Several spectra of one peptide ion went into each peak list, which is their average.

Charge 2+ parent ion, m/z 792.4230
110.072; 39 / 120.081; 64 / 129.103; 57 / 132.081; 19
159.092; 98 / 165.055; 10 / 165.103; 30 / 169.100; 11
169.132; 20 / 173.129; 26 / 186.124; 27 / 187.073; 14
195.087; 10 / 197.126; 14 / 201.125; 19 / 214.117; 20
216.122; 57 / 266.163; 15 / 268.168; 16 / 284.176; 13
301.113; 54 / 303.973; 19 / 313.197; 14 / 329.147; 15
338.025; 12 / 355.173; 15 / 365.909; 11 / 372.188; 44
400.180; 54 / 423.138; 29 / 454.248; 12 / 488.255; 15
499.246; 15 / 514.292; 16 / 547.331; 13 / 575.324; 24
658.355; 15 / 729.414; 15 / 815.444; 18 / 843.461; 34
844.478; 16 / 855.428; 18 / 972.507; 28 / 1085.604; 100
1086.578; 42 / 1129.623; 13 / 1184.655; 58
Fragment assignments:
729.414 y7
843.461 y8 +N
972.507 y9 +E
1085.604 y10 +L
1184.655 y11 +V
187.073 b2 +AD
301.113 b3 +N
400.180 b4 +V
499.246 b5 +V
855.428 b8 +LEN
372.188 a4
329.147 int DNV
844.478 y8 isotope
Suggested sequence: ADNVVLENGGRLDVL
Estimated probability: 0.99
Alternatives: none close
Modified residues: none
Monoisotopic mass: 1582.8315 Da
Matched intensity: 36%
Backbone bonds with an ion: 7 of 14
Taxon: Escherichia coli
Order not fixed by the main ion series: A1-D2, G9-L15

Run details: Sample: Escherichia coli. Fragmentation technique: HCD.